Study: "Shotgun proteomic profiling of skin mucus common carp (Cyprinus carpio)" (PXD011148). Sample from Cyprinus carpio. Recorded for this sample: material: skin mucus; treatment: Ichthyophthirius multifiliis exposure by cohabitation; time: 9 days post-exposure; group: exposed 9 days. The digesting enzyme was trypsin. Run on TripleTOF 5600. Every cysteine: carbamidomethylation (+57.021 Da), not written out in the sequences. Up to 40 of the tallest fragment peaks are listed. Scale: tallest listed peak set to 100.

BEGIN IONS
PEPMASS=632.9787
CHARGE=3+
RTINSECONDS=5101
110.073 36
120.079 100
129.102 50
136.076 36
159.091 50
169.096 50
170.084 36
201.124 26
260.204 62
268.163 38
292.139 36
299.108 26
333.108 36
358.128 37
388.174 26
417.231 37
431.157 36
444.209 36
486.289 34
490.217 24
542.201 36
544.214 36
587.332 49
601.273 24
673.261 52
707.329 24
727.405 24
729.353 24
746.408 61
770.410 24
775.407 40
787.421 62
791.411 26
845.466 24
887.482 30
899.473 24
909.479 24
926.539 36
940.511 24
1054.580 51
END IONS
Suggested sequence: [Acetyl]-AEDWEAVPAVAETPEIK (90%)
Molecular formula: C85H129N19O30; Share of listed intensity explained: 30%; Backbone bonds with an ion: 6 of 16; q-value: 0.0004; Measured neutral mass: 1895.914 Da; Stretches of unproven order: A1-D3, E5-V7, P8-V10, A11-E12, P14-K17
Peak labels:
ion	m/z
y4	486.289
y5	587.332
y7	787.421
y10	1054.580
y14(2+)	770.410
b3	358.128
b4	544.214
y1-H2O	129.102
y9-NH3	940.511
internal EDW	431.157
W immonium	159.091